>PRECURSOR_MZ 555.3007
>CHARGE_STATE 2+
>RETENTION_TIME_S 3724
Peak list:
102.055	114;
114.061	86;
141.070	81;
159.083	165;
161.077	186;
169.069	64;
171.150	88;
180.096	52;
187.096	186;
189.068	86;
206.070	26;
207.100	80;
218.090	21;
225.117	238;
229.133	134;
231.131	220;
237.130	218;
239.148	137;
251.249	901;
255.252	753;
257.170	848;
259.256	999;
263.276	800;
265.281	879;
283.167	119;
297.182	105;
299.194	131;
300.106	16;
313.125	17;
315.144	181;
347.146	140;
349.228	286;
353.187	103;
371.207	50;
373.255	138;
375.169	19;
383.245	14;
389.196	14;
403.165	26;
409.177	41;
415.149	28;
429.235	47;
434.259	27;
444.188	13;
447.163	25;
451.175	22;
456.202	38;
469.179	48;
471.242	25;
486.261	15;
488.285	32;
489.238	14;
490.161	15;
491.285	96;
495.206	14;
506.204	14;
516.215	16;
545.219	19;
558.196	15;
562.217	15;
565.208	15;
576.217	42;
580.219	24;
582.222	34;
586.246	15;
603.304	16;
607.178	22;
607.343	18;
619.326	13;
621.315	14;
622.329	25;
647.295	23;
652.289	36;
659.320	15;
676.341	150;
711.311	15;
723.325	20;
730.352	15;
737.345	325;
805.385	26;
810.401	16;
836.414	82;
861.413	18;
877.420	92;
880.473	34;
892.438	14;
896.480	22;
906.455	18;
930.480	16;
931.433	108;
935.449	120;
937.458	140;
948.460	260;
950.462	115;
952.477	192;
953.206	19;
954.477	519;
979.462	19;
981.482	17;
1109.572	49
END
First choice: [TMTpro]-EGMDVVR (0.45)
Measured neutral mass: 1108.587 Da
Explained peaks:
373.255  y3+
488.285  y4+
619.326  y5+
676.341  y6+
434.259  b1+
491.285  b2+
622.329  b3+
737.345  b4+
836.414  b5+
659.320  y6-NH3+
102.055  imm E

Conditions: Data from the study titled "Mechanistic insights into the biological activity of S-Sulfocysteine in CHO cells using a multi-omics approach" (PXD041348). Material from Cricetulus griseus was analysed. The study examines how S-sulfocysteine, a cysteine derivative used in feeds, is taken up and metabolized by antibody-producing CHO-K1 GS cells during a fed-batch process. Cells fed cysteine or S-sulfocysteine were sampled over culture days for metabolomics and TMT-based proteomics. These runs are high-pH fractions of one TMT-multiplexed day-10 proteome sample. Sample conditions: run type: fraction series; strain: CHO-K1 GS; material: cells; extract: tryptic peptides, high pH reversed-phase fraction; fraction: fraction 1. Proteolysis was carried out with trypsin. The instrument in this experiment was timsTOF Pro.